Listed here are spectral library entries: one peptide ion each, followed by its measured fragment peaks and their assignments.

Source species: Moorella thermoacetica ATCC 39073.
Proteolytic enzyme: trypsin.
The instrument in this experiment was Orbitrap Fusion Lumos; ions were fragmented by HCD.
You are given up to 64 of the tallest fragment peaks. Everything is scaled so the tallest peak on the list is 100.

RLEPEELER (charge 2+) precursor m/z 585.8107
110.071 3
129.102 3
136.076 2
146.346 5
146.360 2
156.077 5
156.114 4
157.110 5 y1-H2O
157.134 14
158.093 15 y1-NH3
175.119 100 y1
178.242 5
183.149 2
185.129 15
194.128 2
199.181 15
211.145 2
227.176 31
228.172 2
233.096 2
271.177 43
288.203 6
298.213 69
299.212 2
317.217 2
323.174 5
324.207 2
325.187 2
342.214 60
357.251 5
359.241 7
383.303 14
399.233 4 b3
411.296 9
417.248 2 y3
455.298 14
472.327 4
543.390 4
546.292 3 y4
550.376 6
551.360 3
557.325 2
567.299 3
567.399 14
568.294 2
568.383 43
576.259 3
576.802 2 p-H2O 2+
577.295 15 p-NH3 2+
625.327 3 b5
754.384 6 b6
772.375 8 y6
867.458 3 b7
886.491 2
892.365 2
901.432 2 y7
909.293 3
968.507 2 a8
987.520 3
996.496 6 b8
1014.512 3 y8
1015.533 4
1038.335 2
1111.559 2
Probability correct: 0.99